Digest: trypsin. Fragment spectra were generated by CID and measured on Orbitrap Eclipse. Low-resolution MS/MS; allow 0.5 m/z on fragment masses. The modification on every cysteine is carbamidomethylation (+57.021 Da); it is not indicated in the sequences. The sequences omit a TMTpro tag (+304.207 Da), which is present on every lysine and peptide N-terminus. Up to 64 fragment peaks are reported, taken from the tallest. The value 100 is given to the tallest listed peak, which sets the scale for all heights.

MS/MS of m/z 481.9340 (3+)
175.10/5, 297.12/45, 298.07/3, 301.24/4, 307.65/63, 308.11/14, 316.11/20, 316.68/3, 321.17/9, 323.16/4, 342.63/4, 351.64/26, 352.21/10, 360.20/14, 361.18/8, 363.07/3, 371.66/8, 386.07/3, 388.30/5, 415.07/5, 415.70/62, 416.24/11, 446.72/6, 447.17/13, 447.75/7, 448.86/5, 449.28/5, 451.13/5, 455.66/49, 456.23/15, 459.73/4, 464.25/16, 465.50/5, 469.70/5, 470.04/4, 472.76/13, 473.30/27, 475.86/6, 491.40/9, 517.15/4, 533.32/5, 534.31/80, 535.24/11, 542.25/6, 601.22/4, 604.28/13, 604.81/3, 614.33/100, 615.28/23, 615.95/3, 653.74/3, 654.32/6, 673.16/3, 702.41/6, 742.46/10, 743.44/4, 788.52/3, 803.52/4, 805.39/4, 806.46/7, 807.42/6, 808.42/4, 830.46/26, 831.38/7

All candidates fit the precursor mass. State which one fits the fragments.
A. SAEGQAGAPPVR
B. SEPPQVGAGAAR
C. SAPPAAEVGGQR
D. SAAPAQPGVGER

Answer D: SAAPAQPGVGER. b and y ion matches: 3 for A, 3 for B, 4 for C and 12 for D.

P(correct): 0.99
Explained peaks: 175.10 y1; 614.33 y6; 307.65 y6^2+; 742.46 y7; 371.66 y7^2+; 455.66 y9^2+; 491.40 y10^2+; 534.31 b3; 702.41 b5; 830.46 b6; 415.70 b6^2+; 464.25 b7^2+; 542.25 b9^2+; 535.24 b3 isotope; 615.28 y6 isotope; 743.44 y7 isotope; 831.38 b6 isotope